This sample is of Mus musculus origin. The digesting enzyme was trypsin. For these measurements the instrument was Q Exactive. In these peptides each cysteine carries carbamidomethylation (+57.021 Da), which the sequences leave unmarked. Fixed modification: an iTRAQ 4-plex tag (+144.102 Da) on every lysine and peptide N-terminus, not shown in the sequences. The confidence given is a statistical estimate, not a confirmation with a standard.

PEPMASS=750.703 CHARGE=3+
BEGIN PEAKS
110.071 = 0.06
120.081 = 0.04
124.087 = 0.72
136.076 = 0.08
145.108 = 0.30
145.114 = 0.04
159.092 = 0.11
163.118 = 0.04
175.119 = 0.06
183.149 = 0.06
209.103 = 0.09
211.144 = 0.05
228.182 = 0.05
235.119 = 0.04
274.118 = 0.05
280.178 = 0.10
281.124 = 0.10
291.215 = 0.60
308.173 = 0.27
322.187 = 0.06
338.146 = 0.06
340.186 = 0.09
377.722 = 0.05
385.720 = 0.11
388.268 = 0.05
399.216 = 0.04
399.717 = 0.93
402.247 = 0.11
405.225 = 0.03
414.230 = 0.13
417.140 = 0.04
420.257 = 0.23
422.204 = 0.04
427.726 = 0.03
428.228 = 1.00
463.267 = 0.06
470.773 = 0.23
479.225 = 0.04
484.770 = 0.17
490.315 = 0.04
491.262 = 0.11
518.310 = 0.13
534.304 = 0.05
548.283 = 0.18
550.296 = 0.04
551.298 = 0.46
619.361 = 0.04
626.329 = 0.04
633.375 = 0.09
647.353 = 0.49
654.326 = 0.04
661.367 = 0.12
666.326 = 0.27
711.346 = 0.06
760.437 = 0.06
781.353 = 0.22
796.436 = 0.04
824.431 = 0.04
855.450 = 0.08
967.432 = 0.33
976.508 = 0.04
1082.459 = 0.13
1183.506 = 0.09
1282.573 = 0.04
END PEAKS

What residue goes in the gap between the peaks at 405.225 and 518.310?
The gap equals 113.085 and corresponds to leucine or isoleucine (L/I), which has a residue mass of 113.084.

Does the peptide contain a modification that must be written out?
Yes, the peptide is modified: deamidation on N10.

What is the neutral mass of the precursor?
Applying (m/z − 1.00728) × 3 yields 2249.087 Da.

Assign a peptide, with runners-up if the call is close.
#1 YPIEHGIITN[Deamidated]WDDMEK - firm

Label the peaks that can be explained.
ion	m/z
y1 +K	291.215
y2 +E	420.257
y3 +M	551.298
y4 +D	666.326
y5 +D	781.353
y6 +W	967.432
y7 +N[Deamidated]	1082.459
y8 +T	1183.506
b1 +Y	308.173
b2 +P	405.225
b3 +I	518.310
b4 +E	647.353
b8++	534.304
y2-H2O	402.247
a1	280.178
a3	490.315
a4	619.361
int PIE	340.186
int N[Deamidated]WD	417.140
immonium H	110.071
immonium Y	136.076
immonium W	159.092
tag ion	145.108